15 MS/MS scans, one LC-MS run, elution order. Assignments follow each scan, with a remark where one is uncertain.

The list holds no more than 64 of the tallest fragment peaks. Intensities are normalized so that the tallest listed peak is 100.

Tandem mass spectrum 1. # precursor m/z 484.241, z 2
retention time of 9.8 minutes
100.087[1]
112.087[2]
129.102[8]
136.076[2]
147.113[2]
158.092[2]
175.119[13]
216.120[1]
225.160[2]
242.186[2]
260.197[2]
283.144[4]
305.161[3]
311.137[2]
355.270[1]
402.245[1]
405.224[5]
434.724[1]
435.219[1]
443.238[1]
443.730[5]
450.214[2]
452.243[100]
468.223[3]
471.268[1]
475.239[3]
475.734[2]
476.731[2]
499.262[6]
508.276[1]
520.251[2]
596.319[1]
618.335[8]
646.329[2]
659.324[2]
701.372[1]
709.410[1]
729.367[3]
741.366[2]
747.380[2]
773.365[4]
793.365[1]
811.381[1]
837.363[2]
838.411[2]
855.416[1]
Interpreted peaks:
| m/z | ion |
|---|---|
| 452.243 | p-CH4SO²⁺ |
| 175.119 | y1 |
| 618.335 | a5 |
| 499.262 | b4 |
| 405.224 | y3-CH4SO |
| 475.239 | p-H2O²⁺ |
| 729.367 | b6-CH4SO |
| 158.092 | y1-NH3 |
| 475.734 | p-NH3²⁺ |
| 646.329 | b5 |
| 520.251 | y4-CH4SO |
| 837.363 | y6-NH3 |
| 112.087 | imm. R-NH3 |
| 793.365 | b6 |
| 471.268 | a4 |
Peptide candidates: {"LNRDFM(+15.99)R": "90%"}
Modified residues: oxidation on M6 | Calculated monoisotopic mass: 966.4705 Da | Bonds covered: 3 of 6 | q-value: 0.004 | Order not fixed by the main ion series: L1-D4

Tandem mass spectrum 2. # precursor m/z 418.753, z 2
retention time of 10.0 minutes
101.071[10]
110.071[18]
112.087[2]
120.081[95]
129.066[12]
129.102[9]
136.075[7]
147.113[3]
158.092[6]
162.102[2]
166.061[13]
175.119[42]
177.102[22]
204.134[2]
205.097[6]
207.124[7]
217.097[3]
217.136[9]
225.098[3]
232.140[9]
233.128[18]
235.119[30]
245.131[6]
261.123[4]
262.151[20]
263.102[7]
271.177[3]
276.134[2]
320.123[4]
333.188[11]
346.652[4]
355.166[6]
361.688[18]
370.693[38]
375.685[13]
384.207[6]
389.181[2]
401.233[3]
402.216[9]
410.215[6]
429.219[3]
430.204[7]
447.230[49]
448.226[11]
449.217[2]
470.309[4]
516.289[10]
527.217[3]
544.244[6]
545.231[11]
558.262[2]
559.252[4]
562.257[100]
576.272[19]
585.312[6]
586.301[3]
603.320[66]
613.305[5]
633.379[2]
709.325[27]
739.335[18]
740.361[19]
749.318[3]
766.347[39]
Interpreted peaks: -
Peptide candidates: unassigned
Several fragments fit a peptide of similar m/z: AGFDNTGR (2+, m/z 419.20): b2 129.066, y1 175.119, y2 232.140, b3 276.134, y3 333.188, y4 447.230, y5 562.257, y6 709.325, y7 766.347

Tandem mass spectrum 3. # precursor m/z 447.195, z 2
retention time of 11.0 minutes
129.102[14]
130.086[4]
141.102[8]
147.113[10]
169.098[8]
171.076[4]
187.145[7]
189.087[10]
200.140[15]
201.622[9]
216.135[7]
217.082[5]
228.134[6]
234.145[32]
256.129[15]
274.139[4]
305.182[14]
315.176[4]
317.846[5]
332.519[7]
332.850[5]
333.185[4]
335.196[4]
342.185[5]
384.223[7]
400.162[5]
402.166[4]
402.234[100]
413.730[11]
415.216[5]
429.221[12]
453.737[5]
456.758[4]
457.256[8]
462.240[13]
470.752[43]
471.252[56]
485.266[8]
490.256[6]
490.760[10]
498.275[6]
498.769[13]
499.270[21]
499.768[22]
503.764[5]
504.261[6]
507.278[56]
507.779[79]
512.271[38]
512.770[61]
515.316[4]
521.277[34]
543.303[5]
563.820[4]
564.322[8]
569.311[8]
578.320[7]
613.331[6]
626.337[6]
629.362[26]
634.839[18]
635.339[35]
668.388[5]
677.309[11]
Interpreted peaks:
| m/z | ion |
|---|---|
| 129.102 | y1-H2O |
| 677.309 | y5 |
| 189.087 | a2 |
| 147.113 | y1 |
| 415.216 | y3 |
| 217.082 | b2 |
| 130.086 | y1-NH3 |
Peptide candidates: {"SEDFHMK": "75%"}

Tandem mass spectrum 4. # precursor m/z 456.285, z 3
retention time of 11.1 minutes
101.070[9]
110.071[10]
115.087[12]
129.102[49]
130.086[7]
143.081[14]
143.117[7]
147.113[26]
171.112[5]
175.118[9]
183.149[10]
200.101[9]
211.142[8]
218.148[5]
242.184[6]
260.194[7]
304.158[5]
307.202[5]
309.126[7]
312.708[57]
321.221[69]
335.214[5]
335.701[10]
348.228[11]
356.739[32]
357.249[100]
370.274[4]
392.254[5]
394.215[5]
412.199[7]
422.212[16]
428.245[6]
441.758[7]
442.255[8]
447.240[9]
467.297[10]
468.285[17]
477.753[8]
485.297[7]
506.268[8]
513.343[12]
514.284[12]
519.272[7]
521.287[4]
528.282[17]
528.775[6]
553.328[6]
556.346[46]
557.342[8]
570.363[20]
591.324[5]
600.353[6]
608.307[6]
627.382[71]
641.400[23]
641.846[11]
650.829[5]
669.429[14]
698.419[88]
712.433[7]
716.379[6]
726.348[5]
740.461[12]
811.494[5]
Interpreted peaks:
| m/z | ion |
|---|---|
| 357.249 | y3 |
| 698.419 | y7 |
| 627.382 | y6 |
| 129.102 | y1-H2O |
| 556.346 | y5 |
| 147.113 | y1 |
| 570.363 | b5 |
| 468.285 | y4-NH3 |
| 669.429 | b6 |
| 143.081 | int. AA |
| 115.087 | int. AA-CO |
| 740.461 | b7 |
| 467.297 | y4-H2O |
| 183.149 | int. PL-CO |
| 200.101 | int. AQ |
| 101.070 | imm. Q |
| 211.142 | int. PL |
| 143.117 | int. AV-CO |
| 260.194 | y2 |
| 130.086 | y1-NH3 |
| 553.328 | b5-NH3 |
| 242.184 | b2 |
| 335.214 | b6²⁺ |
| 811.494 | b8 |
| 171.112 | int. AV |
| 370.274 | b3 |
Peptide candidates: {"KLKEAVAAAQPLK": "99%"}
Modified residues: none | Calculated monoisotopic mass: 1365.8344 Da | Bonds covered: 9 of 12 | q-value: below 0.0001 | Order not fixed by the main ion series: K1-L2, E4-A5, A9-Q10

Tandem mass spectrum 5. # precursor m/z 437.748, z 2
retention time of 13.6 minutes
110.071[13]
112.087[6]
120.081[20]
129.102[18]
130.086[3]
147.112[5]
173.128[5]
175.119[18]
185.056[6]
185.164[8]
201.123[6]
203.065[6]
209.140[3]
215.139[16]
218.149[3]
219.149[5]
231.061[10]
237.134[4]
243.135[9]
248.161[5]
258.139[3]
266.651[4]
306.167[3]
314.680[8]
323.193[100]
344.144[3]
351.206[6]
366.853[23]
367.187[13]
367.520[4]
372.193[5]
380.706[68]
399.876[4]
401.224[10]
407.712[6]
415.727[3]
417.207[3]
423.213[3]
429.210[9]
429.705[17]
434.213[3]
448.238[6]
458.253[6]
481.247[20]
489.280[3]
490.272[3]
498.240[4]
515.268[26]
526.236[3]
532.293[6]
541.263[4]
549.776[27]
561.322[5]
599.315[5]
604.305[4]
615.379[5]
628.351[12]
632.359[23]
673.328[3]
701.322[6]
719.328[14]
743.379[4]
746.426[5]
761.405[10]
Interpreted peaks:
| m/z | ion |
|---|---|
| 632.359 | y6 |
| 129.102 | y1-H2O |
| 215.139 | a2 |
| 761.405 | y7 |
| 243.135 | b2 |
| 448.238 | y4 |
| 248.161 | y2 |
| 561.322 | y5 |
| 147.112 | y1 |
| 372.193 | y7-H2O²⁺ |
| 743.379 | y7-H2O |
| 130.086 | y1-NH3 |
Peptide candidates: {"LEALAETK": "90%"}
Modified residues: none | Calculated monoisotopic mass: 873.4807 Da | Bonds covered: 6 of 7 | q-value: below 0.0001 | Order not fixed by the main ion series: A5-E6

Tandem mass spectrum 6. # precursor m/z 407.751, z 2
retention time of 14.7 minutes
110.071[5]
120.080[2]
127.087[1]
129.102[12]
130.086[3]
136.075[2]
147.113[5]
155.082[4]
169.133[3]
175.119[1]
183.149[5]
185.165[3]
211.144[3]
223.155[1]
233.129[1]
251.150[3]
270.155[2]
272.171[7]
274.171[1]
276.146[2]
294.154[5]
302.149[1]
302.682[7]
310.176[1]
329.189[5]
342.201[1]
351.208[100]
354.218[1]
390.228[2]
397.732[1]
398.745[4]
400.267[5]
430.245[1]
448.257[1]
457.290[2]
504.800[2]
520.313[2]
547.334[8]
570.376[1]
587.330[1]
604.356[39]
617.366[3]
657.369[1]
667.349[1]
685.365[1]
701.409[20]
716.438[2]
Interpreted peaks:
| m/z | ion |
|---|---|
| 351.208 | y6²⁺ |
| 604.356 | y5 |
| 701.409 | y6 |
| 547.334 | y4 |
| 272.171 | y2 |
| 302.682 | y5²⁺ |
| 183.149 | a2 |
| 400.267 | y3 |
| 155.082 | int. PG |
| 398.745 | p-H2O²⁺ |
| 211.144 | b2 |
| 120.080 | imm. F |
| 302.149 | int. PGF |
| 175.119 | y1 |
| 274.171 | y4²⁺ |
| 430.245 | int. PGFK |
| 587.330 | y5-NH3 |
| 127.087 | int. PG-CO |
Peptide candidates: {"LPGFKPR": "99%"}
Modified residues: none | Calculated monoisotopic mass: 813.4861 Da | Bonds covered: 6 of 6 | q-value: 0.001 | Order not fixed by the main ion series: none

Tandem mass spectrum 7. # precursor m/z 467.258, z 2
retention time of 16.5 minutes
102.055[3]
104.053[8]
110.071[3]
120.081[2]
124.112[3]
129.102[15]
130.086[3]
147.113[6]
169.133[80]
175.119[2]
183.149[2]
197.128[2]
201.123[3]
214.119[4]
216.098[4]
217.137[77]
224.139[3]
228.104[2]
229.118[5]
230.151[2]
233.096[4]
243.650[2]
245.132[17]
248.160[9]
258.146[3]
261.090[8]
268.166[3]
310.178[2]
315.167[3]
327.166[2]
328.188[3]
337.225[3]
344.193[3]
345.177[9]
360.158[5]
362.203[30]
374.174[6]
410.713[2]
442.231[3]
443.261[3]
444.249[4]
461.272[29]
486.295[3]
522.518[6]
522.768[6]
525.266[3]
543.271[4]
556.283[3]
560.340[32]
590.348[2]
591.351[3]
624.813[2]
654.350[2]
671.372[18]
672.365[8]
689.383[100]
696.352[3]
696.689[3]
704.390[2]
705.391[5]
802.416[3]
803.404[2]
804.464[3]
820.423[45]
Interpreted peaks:
| m/z | ion |
|---|---|
| 689.383 | y6 |
| 217.137 | a2 |
| 820.423 | y7 |
| 560.340 | y5 |
| 362.203 | y3 |
| 461.272 | y4 |
| 671.372 | y6-H2O |
| 245.132 | b2 |
| 129.102 | y1-H2O |
| 248.160 | y2 |
| 345.177 | y3-NH3 |
| 261.090 | int. ME |
| 104.053 | imm. M |
| 374.174 | b3 |
| 147.113 | y1 |
| 360.158 | int. MEV |
| 229.118 | int. EV |
| 444.249 | y4-NH3 |
| 214.119 | int. VN |
| 233.096 | int. ME-CO |
| 216.098 | int. NT |
| 344.193 | y3-H2O |
| 328.188 | int. EVV |
| 802.416 | y7-H2O |
| 201.123 | int. EV-CO |
| 442.231 | int. EVVN |
| 443.261 | y4-H2O |
| 130.086 | y1-NH3 |
| 315.167 | int. VNT |
| 102.055 | imm. E |
| 410.713 | y7²⁺ |
| 310.178 | int. EVV-H2O |
| 230.151 | y2-H2O |
Peptide candidates: {"LMEVVNTK": "99%"}
Modified residues: none | Calculated monoisotopic mass: 932.5001 Da | Bonds covered: 7 of 7 | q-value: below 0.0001 | Order not fixed by the main ion series: none

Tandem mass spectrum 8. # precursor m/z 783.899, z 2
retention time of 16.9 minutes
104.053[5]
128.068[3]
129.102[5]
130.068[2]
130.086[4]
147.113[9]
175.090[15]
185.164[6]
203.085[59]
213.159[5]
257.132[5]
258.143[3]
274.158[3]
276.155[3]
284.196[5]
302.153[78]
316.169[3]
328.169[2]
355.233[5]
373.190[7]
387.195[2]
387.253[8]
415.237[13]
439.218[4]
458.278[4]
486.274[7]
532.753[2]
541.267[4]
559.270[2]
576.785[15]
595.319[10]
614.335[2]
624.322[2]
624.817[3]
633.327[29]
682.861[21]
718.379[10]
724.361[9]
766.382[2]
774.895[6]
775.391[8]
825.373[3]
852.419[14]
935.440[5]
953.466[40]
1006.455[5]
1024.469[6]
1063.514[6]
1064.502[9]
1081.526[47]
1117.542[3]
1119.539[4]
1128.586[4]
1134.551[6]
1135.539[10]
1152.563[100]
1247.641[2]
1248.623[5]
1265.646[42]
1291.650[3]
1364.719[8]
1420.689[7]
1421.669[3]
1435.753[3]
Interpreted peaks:
| m/z | ion |
|---|---|
| 1152.563 | y9 |
| 302.153 | b3 |
| 203.085 | b2 |
| 1081.526 | y8 |
| 1265.646 | y10 |
| 953.466 | y7 |
| 633.327 | y10²⁺ |
| 682.861 | y11²⁺ |
| 175.090 | a2 |
| 576.785 | y9²⁺ |
| 852.419 | y6 |
| 415.237 | b4 |
| 718.379 | y12²⁺ |
| 595.319 | y4 |
| 1135.539 | y9-NH3 |
| 1064.502 | y8-NH3 |
| 724.361 | y5 |
| 147.113 | y1 |
| 775.391 | p-NH3²⁺ |
| 1364.719 | y11 |
| 486.274 | b5 |
| 1420.689 | b12 |
| 774.895 | p-H2O²⁺ |
| 185.164 | int. VI-CO |
| 1063.514 | y8-H2O |
| 1134.551 | y9-H2O |
| 284.196 | int. AVI |
| 355.233 | int. AVIA |
| 129.102 | y1-H2O |
| 213.159 | int. VI |
| 1248.623 | y10-NH3 |
| 104.053 | imm. M |
| 1128.586 | b10 |
| 541.267 | y8²⁺ |
| 439.218 | y3 |
| 458.278 | a5 |
| 130.086 | y1-NH3 |
| 1291.650 | b11 |
| 274.158 | a3 |
| 624.817 | y10-NH3²⁺ |
| 1435.753 | y12 |
| 276.155 | y2 |
| 258.143 | y2-H2O |
| 614.335 | b6 |
| 1247.641 | y10-H2O |
| 624.322 | y10-H2O²⁺ |
| 532.753 | y8-NH3²⁺ |
Peptide candidates: {"MAVIAQTQERYEK": "99%"}
Modified residues: none | Calculated monoisotopic mass: 1565.7872 Da | Bonds covered: 12 of 12 | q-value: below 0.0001 | Order not fixed by the main ion series: none

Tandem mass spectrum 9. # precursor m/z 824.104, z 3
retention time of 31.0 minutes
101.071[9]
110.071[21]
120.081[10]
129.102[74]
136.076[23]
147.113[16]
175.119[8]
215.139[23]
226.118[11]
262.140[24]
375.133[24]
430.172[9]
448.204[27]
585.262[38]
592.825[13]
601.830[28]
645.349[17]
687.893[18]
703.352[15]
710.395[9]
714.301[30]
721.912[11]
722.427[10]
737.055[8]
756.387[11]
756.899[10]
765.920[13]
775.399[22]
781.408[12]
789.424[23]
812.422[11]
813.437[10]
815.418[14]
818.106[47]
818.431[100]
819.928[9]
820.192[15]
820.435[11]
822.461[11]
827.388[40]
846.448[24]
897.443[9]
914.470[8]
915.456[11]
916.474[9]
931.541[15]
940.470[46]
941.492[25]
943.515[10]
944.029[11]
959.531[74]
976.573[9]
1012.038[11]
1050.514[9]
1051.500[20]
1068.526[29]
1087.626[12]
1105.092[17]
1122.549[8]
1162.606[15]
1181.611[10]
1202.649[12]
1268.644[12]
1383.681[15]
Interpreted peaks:
| m/z | ion |
|---|---|
| 818.431 | p-NH3³⁺ |
| 129.102 | y1-H2O |
| 959.531 | b8 |
| 818.106 | p-H2O³⁺ |
| 940.470 | y8 |
| 827.388 | y7 |
| 585.262 | y5 |
| 714.301 | y6 |
| 1068.526 | y9 |
| 601.830 | b10²⁺ |
| 448.204 | y4 |
| 262.140 | y2 |
| 846.448 | b7 |
| 789.424 | b6 |
| 136.076 | imm. Y |
| 215.139 | a2 |
| 110.071 | imm. H |
| 1051.500 | y9-NH3 |
| 1105.092 | b19²⁺ |
| 645.349 | b11²⁺ |
| 147.113 | y1 |
| 1162.606 | b20²⁺ |
| 1383.681 | y12 |
| 931.541 | a8 |
| 592.825 | b10-H2O²⁺ |
| 765.920 | b13²⁺ |
| 1268.644 | y11 |
| 1087.626 | b9 |
| 1202.649 | b10 |
| 822.461 | b14²⁺ |
| 1012.038 | b17²⁺ |
| 756.387 | y13²⁺ |
| 1181.611 | y10 |
| 756.899 | b13-H2O²⁺ |
| 943.515 | b16²⁺ |
| 101.071 | imm. Q |
| 1050.514 | y9-H2O |
Peptide candidates: {"EIYRNLGLKDSLQLLEHGEDK": "99%"}
Modified residues: none | Calculated monoisotopic mass: 2469.2864 Da | Bonds covered: 14 of 20 | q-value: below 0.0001 | Order not fixed by the main ion series: E1-L6, G18-E19

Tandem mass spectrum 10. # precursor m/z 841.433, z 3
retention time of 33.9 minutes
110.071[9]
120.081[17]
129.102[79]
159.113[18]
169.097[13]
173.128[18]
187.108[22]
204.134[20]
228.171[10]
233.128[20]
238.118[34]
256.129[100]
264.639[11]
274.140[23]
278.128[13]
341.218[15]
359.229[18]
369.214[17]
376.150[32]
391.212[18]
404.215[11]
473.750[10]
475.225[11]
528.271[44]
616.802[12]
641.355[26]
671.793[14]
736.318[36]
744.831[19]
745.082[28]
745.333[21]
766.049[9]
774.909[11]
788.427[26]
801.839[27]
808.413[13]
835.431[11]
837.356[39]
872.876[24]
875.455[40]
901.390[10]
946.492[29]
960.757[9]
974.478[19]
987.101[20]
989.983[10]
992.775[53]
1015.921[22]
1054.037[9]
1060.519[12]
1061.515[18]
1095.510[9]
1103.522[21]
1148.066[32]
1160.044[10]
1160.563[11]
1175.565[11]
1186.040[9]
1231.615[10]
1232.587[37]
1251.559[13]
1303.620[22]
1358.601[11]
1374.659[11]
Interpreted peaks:
| m/z | ion |
|---|---|
| 129.102 | y1-H2O |
| 1148.066 | y21²⁺ |
| 641.355 | y7-H2O |
| 187.108 | y2-NH3 |
| 1103.522 | y11 |
| 204.134 | y2 |
| 974.478 | y10 |
| 120.081 | imm. F |
| 808.413 | y22³⁺ |
| 1060.519 | b9-NH3 |
| 264.639 | y6-H2O²⁺ |
| 835.431 | p-H2O³⁺ |
| 774.909 | b13²⁺ |
| 404.215 | y4 |
| 1231.615 | y12 |
| 989.983 | y18²⁺ |
| 228.171 | b2 |
| 1054.037 | y19²⁺ |
Peptide candidates: {"VKGMKEFEQTLKEGEELAAAEGK": "90%"}
Modified residues: none | Calculated monoisotopic mass: 2521.2734 Da | Bonds covered: 9 of 22 | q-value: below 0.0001 | Order not fixed by the main ion series: G3-M4, E6-L11, G14-A19, A20-E21, G22-K23
Further peaks fit a co-eluting peptide: VSSLPYDVMNHREAEEMAAGNDASFLHICR (4+, m/z 841.39): b3 274.140, y2 278.128, y3 391.212, y4 528.271, y6 788.427, y7 875.455, y8 946.492, y9 1061.515, y10 1175.565, y11 1232.587, y12 1303.620, y13 1374.659

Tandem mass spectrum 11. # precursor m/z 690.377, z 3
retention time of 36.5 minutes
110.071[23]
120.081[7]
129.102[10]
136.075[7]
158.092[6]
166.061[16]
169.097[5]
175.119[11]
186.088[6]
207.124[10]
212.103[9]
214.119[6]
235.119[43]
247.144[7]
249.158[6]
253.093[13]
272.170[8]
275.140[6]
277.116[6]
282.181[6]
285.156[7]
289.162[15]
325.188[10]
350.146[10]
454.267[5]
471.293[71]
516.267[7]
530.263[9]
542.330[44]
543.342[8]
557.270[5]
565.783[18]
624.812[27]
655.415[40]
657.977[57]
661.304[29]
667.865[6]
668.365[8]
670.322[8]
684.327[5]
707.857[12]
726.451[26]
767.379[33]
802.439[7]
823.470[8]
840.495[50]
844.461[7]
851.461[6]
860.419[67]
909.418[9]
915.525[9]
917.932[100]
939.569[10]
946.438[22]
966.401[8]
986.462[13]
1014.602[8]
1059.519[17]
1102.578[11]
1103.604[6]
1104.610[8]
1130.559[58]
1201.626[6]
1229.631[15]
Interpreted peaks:
| m/z | ion |
|---|---|
| 471.293 | y4 |
| 1130.559 | b10 |
| 840.495 | y8 |
| 542.330 | y5 |
| 655.415 | y6 |
| 726.451 | y7 |
| 946.438 | b8 |
| 565.783 | b10²⁺ |
| 1059.519 | b9 |
| 1229.631 | b11 |
| 707.857 | b13²⁺ |
| 129.102 | y1-H2O |
| 939.569 | y9 |
| 325.188 | int. PNI |
| 530.263 | b9²⁺ |
| 670.322 | b6 |
| 823.470 | y8-NH3 |
| 120.081 | imm. F |
| 285.156 | int. AVN |
| 282.181 | int. LAP |
| 1201.626 | a11 |
| 454.267 | y4-NH3 |
| 557.270 | b10-NH3²⁺ |
Peptide candidates: {"GNDQVRFELAVNALAPNIK": "99%"}
Modified residues: none | Calculated monoisotopic mass: 2068.1065 Da | Bonds covered: 9 of 18 | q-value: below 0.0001 | Order not fixed by the main ion series: G1-R6, F7-E8, P16-K19

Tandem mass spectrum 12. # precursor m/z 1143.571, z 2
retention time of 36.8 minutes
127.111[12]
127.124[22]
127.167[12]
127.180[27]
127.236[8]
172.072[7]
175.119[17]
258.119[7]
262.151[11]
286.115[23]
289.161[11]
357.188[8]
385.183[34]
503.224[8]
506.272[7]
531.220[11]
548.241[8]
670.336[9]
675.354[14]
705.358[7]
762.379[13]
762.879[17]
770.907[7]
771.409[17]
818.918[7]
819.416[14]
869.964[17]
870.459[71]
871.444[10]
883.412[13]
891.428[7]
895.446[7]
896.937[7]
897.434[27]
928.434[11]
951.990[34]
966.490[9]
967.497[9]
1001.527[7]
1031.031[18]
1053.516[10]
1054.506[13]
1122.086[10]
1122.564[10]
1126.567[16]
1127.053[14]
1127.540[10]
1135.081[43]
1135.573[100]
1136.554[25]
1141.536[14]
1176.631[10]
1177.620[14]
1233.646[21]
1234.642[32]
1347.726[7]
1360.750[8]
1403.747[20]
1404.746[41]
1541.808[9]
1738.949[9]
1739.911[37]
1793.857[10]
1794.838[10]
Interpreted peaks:
| m/z | ion |
|---|---|
| 1135.573 | p-NH3²⁺+i |
| 1135.081 | p-NH3²⁺ |
| 385.183 | b4 |
| 1234.642 | y11+i |
| 286.115 | b3 |
| 1233.646 | y11 |
| 1403.747 | y13 |
| 869.964 | y16²⁺ |
| 175.119 | y1 |
| 883.412 | b8 |
| 531.220 | b5-NH3 |
| 1176.631 | y10 |
| 1053.516 | b10 |
| 967.497 | y8+i |
| 966.490 | y8 |
| 357.188 | a4 |
| 548.241 | b5 |
| 506.272 | int. PTHGL |
| 172.072 | b2 |
| 895.446 | y7 |
| 770.907 | y14²⁺ |
| 258.119 | a3 |
Peptide candidates: {"NGNVYPTHGLGPIAQYMNLAR": "90%"}
Modified residues: none | Calculated monoisotopic mass: 2285.1375 Da | Bonds covered: 11 of 20 | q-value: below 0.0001 | Order not fixed by the main ion series: N1-G2, P6-T7, G9-L10, P12-I13, Q15-A20

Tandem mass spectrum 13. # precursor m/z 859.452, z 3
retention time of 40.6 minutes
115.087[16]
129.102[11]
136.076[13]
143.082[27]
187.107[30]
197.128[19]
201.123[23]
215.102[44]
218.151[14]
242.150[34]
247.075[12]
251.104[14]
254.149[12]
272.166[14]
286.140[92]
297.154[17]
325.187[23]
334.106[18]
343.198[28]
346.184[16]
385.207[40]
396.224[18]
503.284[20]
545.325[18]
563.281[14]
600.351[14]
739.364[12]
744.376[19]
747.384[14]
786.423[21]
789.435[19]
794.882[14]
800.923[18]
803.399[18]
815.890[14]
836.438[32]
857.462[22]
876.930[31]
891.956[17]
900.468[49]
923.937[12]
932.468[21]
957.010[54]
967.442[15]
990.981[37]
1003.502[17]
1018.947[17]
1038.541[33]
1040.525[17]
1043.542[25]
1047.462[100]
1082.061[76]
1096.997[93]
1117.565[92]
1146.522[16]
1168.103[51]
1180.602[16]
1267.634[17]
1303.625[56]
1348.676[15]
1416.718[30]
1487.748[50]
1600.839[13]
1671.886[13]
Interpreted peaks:
| m/z | ion |
|---|---|
| 286.140 | int. EGV |
| 1117.565 | y11 |
| 1082.061 | y20²⁺ |
| 1303.625 | y12 |
| 957.010 | y18²⁺ |
| 1168.103 | y22²⁺ |
| 1487.748 | y14 |
| 900.468 | y17²⁺ |
| 242.150 | b3 |
| 1038.541 | y19²⁺ |
| 836.438 | y16²⁺ |
| 1416.718 | y13 |
| 343.198 | b4 |
| 143.082 | b2 |
| 201.123 | y2-NH3 |
| 325.187 | b4-H2O |
| 932.468 | y9 |
| 503.284 | y5 |
| 744.376 | y14²⁺ |
| 396.224 | b5-H2O |
| 800.923 | y15²⁺ |
| 891.956 | y17-NH3²⁺ |
| 1003.502 | y10 |
| 115.087 | a2 |
| 218.151 | y2 |
| 251.104 | int. SY |
| 136.076 | imm. Y |
| 1600.839 | y15 |
| 1671.886 | y16 |
| 129.102 | y1-H2O |
Peptide candidates: {"AAVTASYLQAIALWNAGKEDEGVAK": "99%"}
Modified residues: none | Calculated monoisotopic mass: 2575.3282 Da | Bonds covered: 17 of 24 | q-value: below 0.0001 | Order not fixed by the main ion series: G17-D20, E21-V23, A24-K25

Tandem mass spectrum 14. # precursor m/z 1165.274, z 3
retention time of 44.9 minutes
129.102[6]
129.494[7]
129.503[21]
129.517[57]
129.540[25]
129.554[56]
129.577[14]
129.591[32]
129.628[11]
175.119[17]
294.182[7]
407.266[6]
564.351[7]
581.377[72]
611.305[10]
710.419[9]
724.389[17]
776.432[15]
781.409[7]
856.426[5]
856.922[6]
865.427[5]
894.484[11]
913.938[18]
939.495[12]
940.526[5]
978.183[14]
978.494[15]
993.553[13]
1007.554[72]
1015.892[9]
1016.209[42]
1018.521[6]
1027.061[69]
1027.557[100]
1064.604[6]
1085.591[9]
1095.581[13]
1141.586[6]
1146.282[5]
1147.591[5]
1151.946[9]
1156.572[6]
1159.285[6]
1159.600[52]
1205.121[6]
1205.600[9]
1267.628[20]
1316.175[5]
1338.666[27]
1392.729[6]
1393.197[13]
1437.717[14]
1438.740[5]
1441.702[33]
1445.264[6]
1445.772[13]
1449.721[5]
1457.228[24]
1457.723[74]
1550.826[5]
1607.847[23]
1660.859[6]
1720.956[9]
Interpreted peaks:
| m/z | ion |
|---|---|
| 1027.557 | y18²⁺+i |
| 1457.723 | b24²⁺+i |
| 581.377 | y5 |
| 1027.061 | y18²⁺ |
| 1159.600 | p-NH3³⁺ |
| 1441.702 | b11 |
| 1457.228 | b24²⁺ |
| 1607.847 | y27-NH3²⁺ |
| 913.938 | b14²⁺ |
| 175.119 | y1 |
| 1445.772 | y24²⁺+i |
| 710.419 | y6 |
| 1085.591 | y9 |
| 294.182 | int. PPV |
| 564.351 | y5-NH3 |
| 1205.121 | b20²⁺ |
| 1445.264 | y24²⁺ |
| 1159.285 | p-H2O³⁺ |
| 1018.521 | b16-NH3²⁺ |
| 856.922 | b13²⁺+i |
| 407.266 | int. PPVL |
| 856.426 | b13²⁺ |
Peptide candidates: {"YVADRMKWLYDNRDLIGGLEFVEEPPVLR": "90%"}
Modified residues: none | Calculated monoisotopic mass: 3492.7864 Da | Bonds covered: 8 of 28 | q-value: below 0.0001 | Order not fixed by the main ion series: Y1-R5, M6-D11, N12-R13, L15-E20, F21-E23, P25-L28

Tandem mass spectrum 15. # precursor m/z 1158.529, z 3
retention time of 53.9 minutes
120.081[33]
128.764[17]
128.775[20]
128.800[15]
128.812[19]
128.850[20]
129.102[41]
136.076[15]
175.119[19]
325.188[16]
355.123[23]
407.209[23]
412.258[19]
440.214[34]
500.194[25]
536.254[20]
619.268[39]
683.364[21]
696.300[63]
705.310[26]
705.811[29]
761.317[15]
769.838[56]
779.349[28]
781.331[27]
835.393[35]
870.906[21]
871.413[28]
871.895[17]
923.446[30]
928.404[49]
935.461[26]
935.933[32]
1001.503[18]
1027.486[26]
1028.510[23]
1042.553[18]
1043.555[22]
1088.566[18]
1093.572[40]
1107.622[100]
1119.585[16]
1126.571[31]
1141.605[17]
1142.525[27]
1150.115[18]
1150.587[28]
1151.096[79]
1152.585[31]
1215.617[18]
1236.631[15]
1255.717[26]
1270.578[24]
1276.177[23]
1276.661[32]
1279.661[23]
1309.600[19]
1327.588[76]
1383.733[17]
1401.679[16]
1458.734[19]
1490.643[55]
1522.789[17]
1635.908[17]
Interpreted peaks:
| m/z | ion |
|---|---|
| 1327.588 | y11 |
| 696.300 | b14-H2O²⁺ |
| 769.838 | b15-H2O²⁺ |
| 1490.643 | y12 |
| 928.404 | y7 |
| 619.268 | b12²⁺ |
| 835.393 | b16²⁺ |
| 120.081 | imm. F |
| 705.811 | b14²⁺+i |
| 871.413 | b17²⁺+i |
| 781.331 | b7 |
| 705.310 | b14²⁺ |
| 500.194 | b4 |
| 407.209 | y3 |
| 870.906 | b17²⁺ |
| 536.254 | y4 |
| 175.119 | y1 |
| 136.076 | imm. Y |
Peptide candidates: {"M(+15.99)HTNPPSDVGNAATFIAEIYGQDVFNMETMR selected as M+1": "80%", "M(+15.99)HTNPPSDVGDAATFIAEIYGQDVFNMETMR": "5%"}

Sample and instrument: Origin (species): Akkermansia muciniphila ATCC BAA-835. Sample conditions: strain: MucT (ATCC BAA-835); material: cells; medium: basal medium; treatment: vehicle control; time: 21 h. The enzyme used for digestion was trypsin. Spectra from Orbitrap Exploris 480, fragmentation method HCD.